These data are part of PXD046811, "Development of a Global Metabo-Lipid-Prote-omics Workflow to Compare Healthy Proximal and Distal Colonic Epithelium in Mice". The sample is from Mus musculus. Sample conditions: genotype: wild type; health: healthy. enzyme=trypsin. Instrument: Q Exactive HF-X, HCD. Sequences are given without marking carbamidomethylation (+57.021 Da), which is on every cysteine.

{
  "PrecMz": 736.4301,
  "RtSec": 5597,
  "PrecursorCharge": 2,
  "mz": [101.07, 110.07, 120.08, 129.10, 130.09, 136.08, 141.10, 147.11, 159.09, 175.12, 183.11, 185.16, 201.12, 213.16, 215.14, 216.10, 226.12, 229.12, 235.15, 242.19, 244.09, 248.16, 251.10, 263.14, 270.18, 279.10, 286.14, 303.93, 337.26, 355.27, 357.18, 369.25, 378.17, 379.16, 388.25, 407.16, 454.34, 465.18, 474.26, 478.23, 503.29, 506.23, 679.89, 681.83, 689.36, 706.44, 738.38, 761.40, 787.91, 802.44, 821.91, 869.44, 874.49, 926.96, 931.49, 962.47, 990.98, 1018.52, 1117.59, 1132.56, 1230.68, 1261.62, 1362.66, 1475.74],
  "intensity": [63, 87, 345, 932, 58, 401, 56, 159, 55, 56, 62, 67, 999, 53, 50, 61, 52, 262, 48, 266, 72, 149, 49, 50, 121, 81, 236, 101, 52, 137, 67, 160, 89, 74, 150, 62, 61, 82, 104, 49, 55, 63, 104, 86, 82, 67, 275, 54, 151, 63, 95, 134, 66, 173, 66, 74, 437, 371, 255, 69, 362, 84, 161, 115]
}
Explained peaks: 147.11: y1 +K, 388.25: y4 +AGI, 503.29: y5 +D, 689.36: y6 +W, 802.44: y7 +L, 931.49: y8 +E, 1018.52: y9 +S, 1117.59: y10 +V, 1230.68: y11 +L, 679.89: y12^2 +K, 242.19: b2 +LK, 355.27: b3 +L, 454.34: b4 +V, 129.10: y1-H2O, 130.09: y1-NH3, 337.26: b3-H2O, 244.09: internal DAG, 159.09: W immonium
Ranking:
- LKLVSELWDAGIK (confidence 99%)
Modifications: none | Molecular formula: C69H114N16O19 | Monoisotopic mass: 1470.8446 Da | Share of listed intensity explained: 35% | Bonds covered: 10 of 12 | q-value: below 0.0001 | Protein's organism: Mus musculus | Residues the ladder does not order: A10-I12
Probably co-isolated: DLGADYVLTEEELRMPETK (3+, m/z 737.03): 229.12: b2, 248.16: y2, 286.14: b3, 357.18: b4, 474.26: y4, 761.40: y6, 874.49: y7, 1261.62: y10, 1362.66: y11, 1475.74: y12